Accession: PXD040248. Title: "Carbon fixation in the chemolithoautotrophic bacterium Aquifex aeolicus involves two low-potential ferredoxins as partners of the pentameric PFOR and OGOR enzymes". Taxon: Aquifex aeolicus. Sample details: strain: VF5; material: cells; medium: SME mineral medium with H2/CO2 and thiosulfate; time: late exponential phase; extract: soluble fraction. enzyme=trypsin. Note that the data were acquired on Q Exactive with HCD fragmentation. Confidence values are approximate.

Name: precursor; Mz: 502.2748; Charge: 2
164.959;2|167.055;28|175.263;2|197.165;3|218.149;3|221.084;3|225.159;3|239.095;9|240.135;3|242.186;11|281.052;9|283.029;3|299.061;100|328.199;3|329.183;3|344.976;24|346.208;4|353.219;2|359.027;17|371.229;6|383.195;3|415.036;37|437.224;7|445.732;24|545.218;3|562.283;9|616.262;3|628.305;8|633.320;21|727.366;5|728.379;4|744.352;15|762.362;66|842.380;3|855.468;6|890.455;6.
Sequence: LKEASEQAK
Confidence: high
PTMs: none | Elemental formula: C42H74N12O16 | Calculated monoisotopic mass: 1002.5346 Da | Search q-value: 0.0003 | Species: Aquifex aeolicus | Neutral mass: 1002.535 Da | Order not shown by the fragments: S5-E6, A8-K9
Ions assigned:
164.959;2 <unknown>|167.055;28 <unknown>|175.263;2 <unknown>|197.165;3 <unknown>|218.149;3 <y2>|221.084;3 <unknown>|225.159;3 <b2-NH3>|239.095;9 <unknown>|240.135;3 <unknown>|242.186;11 <b2>|281.052;9 <unknown>|283.029;3 <unknown>|299.061;100 <unknown>|328.199;3 <y3-H2O>|329.183;3 <y3-NH3>|344.976;24 <unknown>|346.208;4 <y3>|353.219;2 <b3-H2O>|359.027;17 <unknown>|371.229;6 <b3>|383.195;3 <unknown>|415.036;37 <unknown>|437.224;7 <unknown>|445.732;24 <y8²⁺>|545.218;3 <unknown>|562.283;9 <y5>|616.262;3 <unknown>|628.305;8 <unknown>|633.320;21 <y6>|727.366;5 <unknown>|728.379;4 <unknown>|744.352;15 <y7-H2O>|762.362;66 <y7>|842.380;3 <unknown>|855.468;6 <unknown>|890.455;6 <y8>.